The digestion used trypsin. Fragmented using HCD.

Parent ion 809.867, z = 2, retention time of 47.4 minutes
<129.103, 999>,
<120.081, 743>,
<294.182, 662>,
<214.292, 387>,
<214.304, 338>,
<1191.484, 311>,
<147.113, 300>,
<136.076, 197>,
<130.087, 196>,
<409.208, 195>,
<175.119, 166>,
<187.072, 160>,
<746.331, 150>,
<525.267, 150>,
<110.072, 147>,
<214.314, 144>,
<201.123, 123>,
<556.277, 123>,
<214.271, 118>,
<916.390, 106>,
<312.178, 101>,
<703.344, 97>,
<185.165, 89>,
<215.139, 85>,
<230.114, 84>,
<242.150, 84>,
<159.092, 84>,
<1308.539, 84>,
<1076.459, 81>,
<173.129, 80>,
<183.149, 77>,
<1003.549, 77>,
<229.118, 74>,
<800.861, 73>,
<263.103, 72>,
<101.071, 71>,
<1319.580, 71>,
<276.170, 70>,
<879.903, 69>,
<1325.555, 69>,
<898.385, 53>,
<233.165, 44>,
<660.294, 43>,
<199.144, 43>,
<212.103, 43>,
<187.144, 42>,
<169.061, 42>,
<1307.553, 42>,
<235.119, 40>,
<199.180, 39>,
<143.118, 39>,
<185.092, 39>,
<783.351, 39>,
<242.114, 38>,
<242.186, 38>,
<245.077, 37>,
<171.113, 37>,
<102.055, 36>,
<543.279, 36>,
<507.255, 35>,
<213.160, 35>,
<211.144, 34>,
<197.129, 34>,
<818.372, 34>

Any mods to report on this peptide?
Negative.

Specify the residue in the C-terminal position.
K, lysine.

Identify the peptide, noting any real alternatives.
  EGLKDEEDFFDFK (confidence 99%)

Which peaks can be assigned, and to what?
102.06 is a1; 120.08 is Imm-F; 129.10 is y1-H2O; 130.09 is y1-NH3; 143.12 is int. GL-CO; 147.11 is y1; 169.06 is b2-H2O; 171.11 is int. GL; 187.07 is b2; 242.19 is int. LK; 245.08 is int. DE; 263.10 is int. DF; 276.17 is y2-H2O; 294.18 is y2; 409.21 is y3; 525.27 is b5-H2O; 543.28 is b5; 556.28 is y4; 660.29 is y10++; 703.34 is y5; 783.35 is b7-H2O; 800.86 is parent-H2O++; 818.37 is y6; 898.39 is b8-H2O; 916.39 is b8; 1076.46 is y8; 1191.48 is y9; 1307.55 is b11-H2O; 1308.54 is b11-NH3; 1319.58 is y10; 1325.56 is b11

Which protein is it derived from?
PHD finger protein 20-like protein 1 (PHF20L1, A8MW92, Homo sapiens), residues 76 to 88.

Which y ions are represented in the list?
y1, y2, y3, y4, y5, y6, y8, y9 and y10.

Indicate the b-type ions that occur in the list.
b2, b5, b8 and b11.

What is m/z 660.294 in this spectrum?
The annotation at m/z 660.294 is y10++, which stands for the last 10 residues (KDEEDFFDFK), charge 2+.